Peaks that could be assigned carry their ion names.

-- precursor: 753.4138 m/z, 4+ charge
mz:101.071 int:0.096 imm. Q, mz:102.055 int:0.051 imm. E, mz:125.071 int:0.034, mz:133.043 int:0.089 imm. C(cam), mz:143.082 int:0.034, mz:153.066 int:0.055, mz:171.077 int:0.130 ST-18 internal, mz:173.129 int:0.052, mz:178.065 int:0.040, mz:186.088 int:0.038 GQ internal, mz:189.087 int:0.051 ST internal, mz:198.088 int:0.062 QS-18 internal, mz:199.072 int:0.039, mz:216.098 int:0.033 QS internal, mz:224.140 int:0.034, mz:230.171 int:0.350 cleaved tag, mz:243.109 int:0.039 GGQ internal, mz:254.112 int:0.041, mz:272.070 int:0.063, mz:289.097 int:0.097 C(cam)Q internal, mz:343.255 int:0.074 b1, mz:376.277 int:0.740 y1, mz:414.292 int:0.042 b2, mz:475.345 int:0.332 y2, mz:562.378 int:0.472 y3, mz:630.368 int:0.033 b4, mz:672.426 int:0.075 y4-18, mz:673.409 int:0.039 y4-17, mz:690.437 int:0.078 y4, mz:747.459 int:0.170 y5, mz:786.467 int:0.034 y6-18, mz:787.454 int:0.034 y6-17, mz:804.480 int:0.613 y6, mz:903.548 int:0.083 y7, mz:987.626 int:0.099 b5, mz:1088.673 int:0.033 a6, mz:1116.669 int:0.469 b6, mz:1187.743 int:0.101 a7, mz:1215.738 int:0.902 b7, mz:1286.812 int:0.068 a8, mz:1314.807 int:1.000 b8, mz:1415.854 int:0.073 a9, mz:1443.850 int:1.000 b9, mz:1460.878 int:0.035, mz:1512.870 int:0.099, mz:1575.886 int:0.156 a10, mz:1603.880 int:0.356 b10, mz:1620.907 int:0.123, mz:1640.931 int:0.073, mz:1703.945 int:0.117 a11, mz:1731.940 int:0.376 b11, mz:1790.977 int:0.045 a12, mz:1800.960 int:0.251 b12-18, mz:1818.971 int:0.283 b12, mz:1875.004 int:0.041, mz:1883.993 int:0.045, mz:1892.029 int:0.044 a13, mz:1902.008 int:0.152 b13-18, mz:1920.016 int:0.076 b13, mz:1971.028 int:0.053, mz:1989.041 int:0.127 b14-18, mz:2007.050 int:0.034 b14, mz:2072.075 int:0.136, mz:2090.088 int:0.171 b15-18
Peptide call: (tmt)-LASEK(tmt)EVVEC(cam)QSTSTVGGQSVK(tmt) (prob. 0.99)
Mods: a TMT 6/10/11-plex tag on the N-terminus, a TMT 6/10/11-plex tag on K5, carbamidomethylation on C10 and a TMT 6/10/11-plex tag on K22 | Molecular formula: C119[13C]12H223N30[15N]3O44S | Monoisotopic mass: 3009.6261 Da | Bond coverage: 20 of 21 | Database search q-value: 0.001 | Protein's organism: Homo sapiens

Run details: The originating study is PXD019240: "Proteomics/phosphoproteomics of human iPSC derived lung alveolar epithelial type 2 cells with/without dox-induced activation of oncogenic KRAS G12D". The specimen is from Homo sapiens. The sample: strain: iPSC line with NKX2-1 GFP and SFTPC tdTomato reporters; material: iPSC-derived alveolar epithelial type 2 cells; genotype: doxycycline-inducible KRAS G12D in AAVS1; extract: whole proteome; tmt mix: doxycycline vs vehicle. For digestion, trypsin was used. Instrument: Q Exactive HF-X. The software merged each recognised isotope cluster into one peak at charge 1.